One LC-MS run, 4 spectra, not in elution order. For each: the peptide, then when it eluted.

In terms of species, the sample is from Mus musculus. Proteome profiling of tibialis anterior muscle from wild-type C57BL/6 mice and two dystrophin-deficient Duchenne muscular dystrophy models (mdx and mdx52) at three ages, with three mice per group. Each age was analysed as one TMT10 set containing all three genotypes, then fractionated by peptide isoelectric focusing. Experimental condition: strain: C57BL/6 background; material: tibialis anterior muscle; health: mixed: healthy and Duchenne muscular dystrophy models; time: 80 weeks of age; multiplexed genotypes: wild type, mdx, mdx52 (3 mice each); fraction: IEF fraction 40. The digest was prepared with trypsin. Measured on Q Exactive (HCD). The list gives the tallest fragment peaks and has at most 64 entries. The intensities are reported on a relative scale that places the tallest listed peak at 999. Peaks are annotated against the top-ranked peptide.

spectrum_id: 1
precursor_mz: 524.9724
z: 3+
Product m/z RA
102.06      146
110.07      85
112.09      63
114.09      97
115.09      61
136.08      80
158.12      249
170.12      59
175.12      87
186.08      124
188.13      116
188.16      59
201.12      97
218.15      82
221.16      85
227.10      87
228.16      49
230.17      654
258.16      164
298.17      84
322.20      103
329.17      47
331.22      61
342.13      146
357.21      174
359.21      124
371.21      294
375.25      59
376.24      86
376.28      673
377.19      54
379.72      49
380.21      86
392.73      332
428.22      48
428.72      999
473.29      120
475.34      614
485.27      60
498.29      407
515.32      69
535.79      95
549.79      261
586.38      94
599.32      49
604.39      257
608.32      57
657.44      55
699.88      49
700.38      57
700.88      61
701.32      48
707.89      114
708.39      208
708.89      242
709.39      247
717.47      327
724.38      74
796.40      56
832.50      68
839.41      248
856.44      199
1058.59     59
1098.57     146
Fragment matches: {"376.28": "y1 +K(+229.16)", "475.34": "y2 +V", "604.39": "y3 +E", "717.47": "y4 +L", "832.50": "y5 +D", "1058.59": "y7 +PE", "359.21": "b1 +(+229.16)-E", "515.32": "b2 +R", "258.16": "b2²⁺", "371.21": "b4²⁺ +PE", "856.44": "b5 +D", "428.72": "b5²⁺", "485.27": "b6²⁺ +L", "1098.57": "b7 +E", "549.79": "b7²⁺", "599.32": "b8²⁺ +V", "586.38": "y3-H2O", "498.29": "b2-NH3", "298.17": "b3-NH3²⁺", "724.38": "b4-NH3", "839.41": "b5-NH3", "331.22": "a1", "227.10": "int(PE)", "342.13": "int(PED)", "102.06": "imm E", "112.09": "imm R-NH3", "230.17": "cleaved tag"}
Match: (+229.16)-ERPEDLEVK(+229.16)
Confidence: firm, 99%
RT (min): 27.6

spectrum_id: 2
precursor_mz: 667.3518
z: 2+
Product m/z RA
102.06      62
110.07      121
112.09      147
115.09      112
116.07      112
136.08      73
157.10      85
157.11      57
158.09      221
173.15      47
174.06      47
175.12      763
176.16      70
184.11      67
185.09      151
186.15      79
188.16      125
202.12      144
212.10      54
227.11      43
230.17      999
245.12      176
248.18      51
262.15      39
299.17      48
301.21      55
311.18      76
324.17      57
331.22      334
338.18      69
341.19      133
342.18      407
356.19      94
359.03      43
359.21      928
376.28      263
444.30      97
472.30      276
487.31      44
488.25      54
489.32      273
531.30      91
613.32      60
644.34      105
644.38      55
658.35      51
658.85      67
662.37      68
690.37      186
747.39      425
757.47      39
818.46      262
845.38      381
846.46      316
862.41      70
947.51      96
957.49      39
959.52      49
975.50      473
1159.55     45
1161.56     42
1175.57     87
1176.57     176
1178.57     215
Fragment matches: {"175.12": "y1 +R", "262.15": "y2 +S", "488.25": "y4 +EP", "644.34": "y6 +GV", "862.41": "y7 +W(+31.99)", "472.30": "b2 +(+229.16)-EI", "690.37": "b3 +W(+31.99)", "747.39": "b4 +G", "846.46": "b5 +V", "975.50": "b6 +E", "157.11": "y1-H2O", "158.09": "y1-NH3", "245.12": "y2-NH3", "341.19": "y3-H2O", "342.18": "y3-NH3", "845.38": "y7-NH3", "957.49": "b6-H2O", "331.22": "a1", "444.30": "a2", "662.37": "a3", "818.46": "a5", "947.51": "a6", "658.35": "precursor-H2O²⁺", "157.10": "int(GV)", "185.09": "int(PS)", "102.06": "imm E", "112.09": "imm R-NH3", "230.17": "cleaved tag", "658.85": "precursor-H2O²⁺ isotope"}
Match: (+229.16)-EIW(+31.99)GVEPSR
Confidence: good, 90%
RT (min): 38.6

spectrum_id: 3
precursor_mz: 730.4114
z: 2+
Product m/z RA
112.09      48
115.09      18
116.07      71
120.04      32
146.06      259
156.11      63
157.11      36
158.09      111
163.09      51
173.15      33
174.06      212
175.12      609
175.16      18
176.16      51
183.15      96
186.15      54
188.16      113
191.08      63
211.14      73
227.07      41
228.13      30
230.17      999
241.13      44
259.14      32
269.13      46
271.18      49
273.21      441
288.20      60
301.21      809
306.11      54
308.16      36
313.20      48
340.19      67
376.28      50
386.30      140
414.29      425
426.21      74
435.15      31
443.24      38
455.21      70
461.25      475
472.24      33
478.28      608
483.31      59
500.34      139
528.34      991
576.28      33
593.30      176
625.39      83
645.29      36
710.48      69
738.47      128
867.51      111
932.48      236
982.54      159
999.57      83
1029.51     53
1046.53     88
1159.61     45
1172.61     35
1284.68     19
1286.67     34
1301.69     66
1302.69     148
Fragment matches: {"175.12": "y1 +R", "288.20": "y2 +L", "478.28": "y3 +W(+3.99)", "593.30": "y4 +D", "932.48": "y7 +PLE", "1046.53": "y8 +N", "1159.61": "y9 +L", "301.21": "b1 +(+229.16)-A", "414.29": "b2 +L", "528.34": "b3 +N", "625.39": "b4 +P", "738.47": "b5 +L", "867.51": "b6 +E", "982.54": "b7 +D", "1172.61": "b8 +W(+3.99)", "157.11": "y1-H2O", "158.09": "y1-NH3", "271.18": "y2-NH3", "461.25": "y3-NH3", "576.28": "y4-NH3", "1029.51": "y8-NH3", "273.21": "a1", "386.30": "a2", "500.34": "a3", "710.48": "a5", "183.15": "int(PL-CO)", "211.14": "int(PL)", "228.13": "int(LN)", "306.11": "int(DW(+3.99))", "340.19": "int(PLE)", "435.15": "int(EDW(+3.99))", "455.21": "int(PLED)", "645.29": "int(PLEDW(+3.99))", "112.09": "imm R-NH3", "230.17": "cleaved tag"}
Match: (+229.16)-ALNPLEDW(+3.99)LR
Confidence: good, 90%
RT (min): 55.8

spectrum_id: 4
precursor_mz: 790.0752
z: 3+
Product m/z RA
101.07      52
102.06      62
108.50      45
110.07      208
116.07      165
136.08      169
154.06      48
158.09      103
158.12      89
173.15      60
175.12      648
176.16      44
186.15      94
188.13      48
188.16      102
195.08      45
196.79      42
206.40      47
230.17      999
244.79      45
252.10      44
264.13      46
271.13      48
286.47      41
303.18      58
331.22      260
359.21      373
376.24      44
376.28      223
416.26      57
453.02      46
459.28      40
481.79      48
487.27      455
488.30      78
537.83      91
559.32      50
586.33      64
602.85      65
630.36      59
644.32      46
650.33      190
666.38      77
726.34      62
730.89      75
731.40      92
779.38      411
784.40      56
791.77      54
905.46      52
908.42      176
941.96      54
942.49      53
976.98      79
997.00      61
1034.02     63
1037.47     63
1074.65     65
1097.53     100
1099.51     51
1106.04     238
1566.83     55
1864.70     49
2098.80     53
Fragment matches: {"175.12": "y1 +R", "303.18": "y2 +Q", "416.26": "y3 +L", "559.32": "y4 +E(+14.02)", "630.36": "y5 +A", "1074.65": "y7 +SK(+229.16)", "537.83": "y7²⁺", "666.38": "y9²⁺ +QE", "730.89": "y10²⁺ +E", "359.21": "b1 +(+229.16)-E", "487.27": "b2 +Q", "650.33": "b3 +Y", "779.38": "b4 +E", "908.42": "b5 +E", "1037.47": "b6 +E", "905.46": "b11²⁺", "976.98": "b12²⁺ +E(+14.02)", "158.09": "y1-NH3", "997.00": "y14-NH3²⁺", "331.22": "a1", "459.28": "a2", "784.40": "precursor-NH3³⁺", "101.07": "imm Q", "102.06": "imm E", "136.08": "imm Y", "230.17": "cleaved tag", "731.40": "y10²⁺ isotope"}
Match: (+229.16)-EQYEEEQESK(+229.16)AE(+14.02)LQR
Confidence: good, 90%
RT (min): 30.1